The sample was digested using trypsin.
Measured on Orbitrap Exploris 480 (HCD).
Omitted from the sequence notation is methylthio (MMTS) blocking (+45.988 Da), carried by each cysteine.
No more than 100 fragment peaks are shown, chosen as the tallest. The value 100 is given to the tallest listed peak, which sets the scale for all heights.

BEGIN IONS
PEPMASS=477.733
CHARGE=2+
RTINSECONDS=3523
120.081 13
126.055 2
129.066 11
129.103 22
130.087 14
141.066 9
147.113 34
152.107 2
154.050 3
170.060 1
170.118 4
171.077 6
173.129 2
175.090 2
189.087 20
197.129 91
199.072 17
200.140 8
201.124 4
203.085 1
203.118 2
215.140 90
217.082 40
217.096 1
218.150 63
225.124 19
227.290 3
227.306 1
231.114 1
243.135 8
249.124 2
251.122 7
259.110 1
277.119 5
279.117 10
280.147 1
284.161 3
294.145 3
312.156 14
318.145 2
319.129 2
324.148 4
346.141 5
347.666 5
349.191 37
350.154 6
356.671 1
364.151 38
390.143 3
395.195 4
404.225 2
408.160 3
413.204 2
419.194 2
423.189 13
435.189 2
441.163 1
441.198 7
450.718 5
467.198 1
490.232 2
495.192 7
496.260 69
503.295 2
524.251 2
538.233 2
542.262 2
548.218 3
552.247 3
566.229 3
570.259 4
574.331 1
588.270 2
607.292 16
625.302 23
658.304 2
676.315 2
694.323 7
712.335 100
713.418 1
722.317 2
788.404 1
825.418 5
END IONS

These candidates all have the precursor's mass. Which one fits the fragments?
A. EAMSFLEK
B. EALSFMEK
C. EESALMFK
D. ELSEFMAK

D.

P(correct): 99%
Ions assigned:
- y1, 147.113
- y2, 218.150
- y3, 349.191
- y4, 496.260
- y5, 625.302
- y6, 712.335
- y6++, 356.671
- y7, 825.418
- b2, 243.135
- y1-H2O, 129.103
- y1-NH3, 130.087
- y2-H2O, 200.140
- y2-NH3, 201.124
- y5-H2O, 607.292
- y6-H2O, 694.323
- y6-H2O++, 347.666
- b2-H2O, 225.124
- b3-H2O, 312.156
- b4-H2O, 441.198
- b5-H2O, 588.270
- a2, 215.140
- internal-MA-CO, 175.090
- internal-SE-CO, 189.087
- internal-SE-H2O, 199.072
- internal-MA, 203.085
- internal-SE, 217.082
- internal-EF-CO, 249.124
- internal-FM-CO, 251.122
- internal-EF-H2O, 259.110
- internal-EF, 277.119
- internal-FM, 279.117
- internal-SEF-H2O, 346.141
- internal-FMA, 350.154
- internal-SEF, 364.151
- internal-EFM, 408.160
- internal-SEFM, 495.192
- Imm-F, 120.081